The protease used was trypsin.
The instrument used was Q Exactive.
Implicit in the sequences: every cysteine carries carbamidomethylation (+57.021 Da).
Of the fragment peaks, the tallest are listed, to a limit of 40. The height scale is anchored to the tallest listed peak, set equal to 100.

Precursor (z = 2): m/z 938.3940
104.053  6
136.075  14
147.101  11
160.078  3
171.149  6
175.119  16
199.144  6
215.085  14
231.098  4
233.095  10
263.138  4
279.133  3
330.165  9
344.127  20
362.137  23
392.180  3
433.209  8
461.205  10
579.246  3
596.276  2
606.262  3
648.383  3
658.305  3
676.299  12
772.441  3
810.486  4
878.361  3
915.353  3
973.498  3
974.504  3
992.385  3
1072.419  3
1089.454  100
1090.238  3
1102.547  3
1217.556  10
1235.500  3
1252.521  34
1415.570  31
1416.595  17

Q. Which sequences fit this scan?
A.
  MTEVYYPNSDNNSADR - 0.99

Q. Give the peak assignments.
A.
  1089.454 y10
  1252.521 y11
  1415.570 y12
  362.137 b3
  344.127 b3-H2O
  175.119 y1
  215.085 b2-H2O
  136.075 immonium Y
  676.299 y6
  233.095 b2
  461.205 b4
  330.165 internal TEV
  433.209 a4
  104.053 immonium M
  231.098 internal TE
  263.138 internal VY
  878.361 y8
  1072.419 y10-NH3
  1235.500 y11-NH3
  606.262 b5-H2O
  392.180 internal EVY

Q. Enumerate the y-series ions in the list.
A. y1, y6, y8, y10, y11 and y12.

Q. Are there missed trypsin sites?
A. No missed cleavages.